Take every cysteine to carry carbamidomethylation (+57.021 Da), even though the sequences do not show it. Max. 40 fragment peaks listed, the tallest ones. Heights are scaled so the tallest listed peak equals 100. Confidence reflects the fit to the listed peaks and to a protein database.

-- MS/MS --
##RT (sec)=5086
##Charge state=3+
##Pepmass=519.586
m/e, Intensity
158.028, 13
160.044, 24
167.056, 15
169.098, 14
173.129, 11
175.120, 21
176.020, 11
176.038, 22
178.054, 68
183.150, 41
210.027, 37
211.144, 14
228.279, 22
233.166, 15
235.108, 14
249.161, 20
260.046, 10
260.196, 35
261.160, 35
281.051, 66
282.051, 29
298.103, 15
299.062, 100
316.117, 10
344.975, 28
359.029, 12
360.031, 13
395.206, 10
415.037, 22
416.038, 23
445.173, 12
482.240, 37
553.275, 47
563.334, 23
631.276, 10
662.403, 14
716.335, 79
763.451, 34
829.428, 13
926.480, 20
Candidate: EADFPAPIYASYGR
Estimated confidence: 0.99
Formula: C72H101N17O22 | Monoisotopic mass: 1555.7307 Da | Share of listed intensity explained: 26% | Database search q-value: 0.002 | Observed mass: 1555.736 Da | Residues whose order the peaks leave open: E1-D3, F4-A6, Y12-G13
Annotation:
- y1, 175.120
- b3-H2O, 298.103
- b3, 316.117
- y3, 395.206
- b4-H2O, 445.173
- y4, 482.240
- y5, 553.275
- b6, 631.276
- y6, 716.335
- y7, 829.428
- y8, 926.480

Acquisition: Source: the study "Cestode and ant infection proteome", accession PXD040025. The sample is from Temnothorax nylanderi. Digestion enzyme: trypsin. Spectra were recorded on Q Exactive HF using HCD fragmentation.